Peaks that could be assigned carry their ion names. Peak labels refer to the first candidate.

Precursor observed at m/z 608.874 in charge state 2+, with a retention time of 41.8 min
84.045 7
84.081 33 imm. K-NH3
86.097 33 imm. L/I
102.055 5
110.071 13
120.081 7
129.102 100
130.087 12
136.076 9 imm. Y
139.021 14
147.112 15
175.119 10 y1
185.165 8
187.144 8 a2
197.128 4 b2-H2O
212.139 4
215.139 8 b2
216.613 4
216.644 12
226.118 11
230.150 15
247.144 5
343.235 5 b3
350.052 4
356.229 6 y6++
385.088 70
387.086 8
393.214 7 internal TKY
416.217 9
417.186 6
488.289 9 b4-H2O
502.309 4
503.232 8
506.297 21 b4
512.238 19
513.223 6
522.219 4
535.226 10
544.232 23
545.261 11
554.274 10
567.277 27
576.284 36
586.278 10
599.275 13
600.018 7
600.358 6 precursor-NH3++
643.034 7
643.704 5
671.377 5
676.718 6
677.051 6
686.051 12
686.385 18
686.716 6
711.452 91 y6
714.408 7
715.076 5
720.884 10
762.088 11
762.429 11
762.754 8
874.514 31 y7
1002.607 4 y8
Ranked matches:
1. ITKYPVLINR (confidence 0.90)
Modified residues: none | Chemical formula: C57H97N15O14 | Calculated mass: 1215.7339 Da | Explained intensity: 31% | Bond coverage: 4 of 9 | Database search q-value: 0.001 | Source protein: Rho guanine nucleotide exchange factor 2 (Arhgef2, Q60875) | Taxon: Mus musculus

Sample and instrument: The sample analysed here came from Mus musculus. The protease here was trypsin. For these measurements the instrument was Q Exactive HF-X and fragmentation was done by HCD.